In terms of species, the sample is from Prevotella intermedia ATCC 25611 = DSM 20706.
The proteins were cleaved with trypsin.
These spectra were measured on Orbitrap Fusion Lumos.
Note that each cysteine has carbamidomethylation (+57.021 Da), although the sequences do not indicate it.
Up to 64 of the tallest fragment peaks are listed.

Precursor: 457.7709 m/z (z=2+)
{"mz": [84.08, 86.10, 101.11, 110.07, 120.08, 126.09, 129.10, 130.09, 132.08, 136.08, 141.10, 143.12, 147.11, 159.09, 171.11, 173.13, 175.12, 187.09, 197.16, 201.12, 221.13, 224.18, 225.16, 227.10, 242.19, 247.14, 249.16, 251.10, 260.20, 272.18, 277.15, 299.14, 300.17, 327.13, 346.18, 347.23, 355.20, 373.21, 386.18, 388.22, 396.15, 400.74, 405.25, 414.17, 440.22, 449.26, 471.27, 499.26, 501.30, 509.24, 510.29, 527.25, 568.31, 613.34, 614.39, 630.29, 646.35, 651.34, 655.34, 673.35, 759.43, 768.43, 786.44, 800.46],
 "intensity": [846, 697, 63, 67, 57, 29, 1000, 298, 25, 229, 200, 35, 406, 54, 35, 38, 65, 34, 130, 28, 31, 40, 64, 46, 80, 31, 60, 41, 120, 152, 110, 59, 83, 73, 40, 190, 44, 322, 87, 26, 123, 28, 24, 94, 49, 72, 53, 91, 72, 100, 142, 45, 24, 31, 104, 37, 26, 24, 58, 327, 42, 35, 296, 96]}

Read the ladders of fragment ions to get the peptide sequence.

With a charge of 2+, the precursor at m/z 457.7709 amounts to 913.527 Da as a neutral molecule.

y fragments, read from the C-terminus, starting with one water and one proton (19.018):
y1 147.11: +128.09 = K
y2 260.20: +113.09 = L/I
y3 347.23: +87.03 = S
y4 510.29: +163.06 = Y
y5 673.35: +163.06 = Y
y6 786.44: +113.09 = L/I
From the last y ion to the whole peptide (MH+): 128.09 = K

b ions, from the N-terminus, starting at a proton (1.007):
b2 242.19: +241.18 = a gap that may be K + L/I (this step gives no order)
b3 405.25: +163.06 = Y
b4 568.31: +163.06 = Y
b5 655.34: +87.03 = S
b6 768.43: +113.09 = L/I
Gap from the last b ion to MH+ - H2O: 128.09 = K

With a calculated mass of 913.527 Da, KLYYSIK is the matched peptide. Note that the steps do not separate L from I.

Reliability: 99%
Fragment ions:
147.11 → y1
260.20 → y2
347.23 → y3
510.29 → y4
673.35 → y5
786.44 → y6
242.19 → b2
405.25 → b3
568.31 → b4
655.34 → b5
768.43 → b6
129.10 → y1-H2O
130.09 → y1-NH3
224.18 → b2-H2O
225.16 → b2-NH3
388.22 → b3-NH3
101.11 → a1
449.26 → precursor-NH3++
396.15 → int. YYS-H2O
414.17 → int. YYS
440.22 → int. LYY
527.25 → int. LYYS
84.08 → K-NH3 immonium
86.10 → L/I immonium
136.08 → Y immonium
Probably co-isolated: IWLKPEK, 2+, precursor 457.28. Ions: b2 300.17, y3 373.21, y4 501.30, y5 614.39, y6 800.46